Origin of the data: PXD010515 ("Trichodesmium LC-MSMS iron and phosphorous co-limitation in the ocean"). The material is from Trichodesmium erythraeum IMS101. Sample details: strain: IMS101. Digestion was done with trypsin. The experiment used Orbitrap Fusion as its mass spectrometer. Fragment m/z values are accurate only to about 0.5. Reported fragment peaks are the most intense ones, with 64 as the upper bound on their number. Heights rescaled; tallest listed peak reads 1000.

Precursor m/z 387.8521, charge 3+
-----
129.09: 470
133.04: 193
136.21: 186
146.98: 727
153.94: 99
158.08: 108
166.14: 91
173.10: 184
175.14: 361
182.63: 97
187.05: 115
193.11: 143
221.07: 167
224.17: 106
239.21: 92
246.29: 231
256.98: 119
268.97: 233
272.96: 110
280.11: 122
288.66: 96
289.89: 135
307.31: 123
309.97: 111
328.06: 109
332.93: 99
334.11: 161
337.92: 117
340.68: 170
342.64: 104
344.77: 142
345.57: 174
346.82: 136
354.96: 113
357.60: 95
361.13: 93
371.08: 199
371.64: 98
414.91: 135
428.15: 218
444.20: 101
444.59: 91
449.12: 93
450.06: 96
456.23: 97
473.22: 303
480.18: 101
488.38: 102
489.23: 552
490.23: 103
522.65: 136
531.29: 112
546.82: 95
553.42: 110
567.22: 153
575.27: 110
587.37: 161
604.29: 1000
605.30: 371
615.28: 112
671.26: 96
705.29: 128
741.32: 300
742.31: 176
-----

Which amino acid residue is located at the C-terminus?
R (arginine).

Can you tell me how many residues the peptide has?
It contains 10 residues.

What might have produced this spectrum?
VTGYHDGWAR 99%

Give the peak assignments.
imm(Y) (136.21), y1-NH3 (158.08), a2 (173.10), y1 (175.14), y2 (246.29), y4 (489.23), y4 isotope (490.23), y5 (604.29), y5 isotope (605.30), y6 (741.32), y6 isotope (742.31)

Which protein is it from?
SH3, type 3 (Tery_4656, Q10VU9), residues 110 to 119.